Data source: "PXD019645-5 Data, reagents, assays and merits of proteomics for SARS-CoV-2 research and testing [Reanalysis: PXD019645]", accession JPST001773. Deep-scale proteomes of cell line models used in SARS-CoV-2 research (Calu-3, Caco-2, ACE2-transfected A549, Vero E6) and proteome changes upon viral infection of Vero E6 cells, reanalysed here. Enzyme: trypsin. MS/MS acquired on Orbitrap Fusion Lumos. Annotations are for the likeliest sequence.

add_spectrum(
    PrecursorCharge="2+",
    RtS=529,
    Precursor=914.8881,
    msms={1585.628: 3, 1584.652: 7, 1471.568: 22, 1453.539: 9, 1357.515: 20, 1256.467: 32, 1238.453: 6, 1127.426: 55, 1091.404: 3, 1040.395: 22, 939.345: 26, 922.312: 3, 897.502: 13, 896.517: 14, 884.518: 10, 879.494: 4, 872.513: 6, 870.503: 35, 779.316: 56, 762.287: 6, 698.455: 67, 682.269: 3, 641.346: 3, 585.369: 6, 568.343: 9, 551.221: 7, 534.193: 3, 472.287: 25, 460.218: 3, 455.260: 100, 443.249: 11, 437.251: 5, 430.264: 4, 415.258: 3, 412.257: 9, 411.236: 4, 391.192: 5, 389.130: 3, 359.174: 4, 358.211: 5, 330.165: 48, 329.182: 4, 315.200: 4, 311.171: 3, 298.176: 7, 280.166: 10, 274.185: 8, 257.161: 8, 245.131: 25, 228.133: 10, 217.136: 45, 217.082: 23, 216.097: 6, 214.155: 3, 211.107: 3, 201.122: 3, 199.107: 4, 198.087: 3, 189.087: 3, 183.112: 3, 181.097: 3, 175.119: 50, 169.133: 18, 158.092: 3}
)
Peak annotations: 175.119: y1 +R, 391.192: y3 +SE, 551.221: y4 +C(cam), 682.269: y5 +M, 779.316: y6 +P, 939.345: y7 +C(cam), 1040.395: y8 +T, 1127.426: y9 +S, 1256.467: y10 +E, 1357.515: y11 +T, 1471.568: y12 +N, 1584.652: y13 +L, 245.131: b2 +IM, 358.211: b3 +L, 158.092: y1-NH3, 534.193: y4-NH3, 762.287: y6-NH3, 922.312: y7-NH3, 1238.453: y10-H2O, 1453.539: y12-H2O, 217.136: a2, 189.087: ST internal, 198.087: NT-H2O internal, 216.097: NT internal, 217.082: ES internal, 228.133: LN internal, 311.171: LNT-H2O internal, 329.182: LNT internal, 359.174: MLN internal, 389.130: C(cam)PM internal, 460.218: MLNT internal
Candidate sequences: {"IMLNTESTC(cam)PMC(cam)SER": 0.99}
Modifications: carbamidomethylation on C9 and carbamidomethylation on C12; Molecular formula: C71H121N21O27S4; Calculated mass: 1827.7624 Da; Mass error: -0.4 ppm; Matched intensity: 51%; Bonds covered: 12 of 14; Observed mass: 1827.762 Da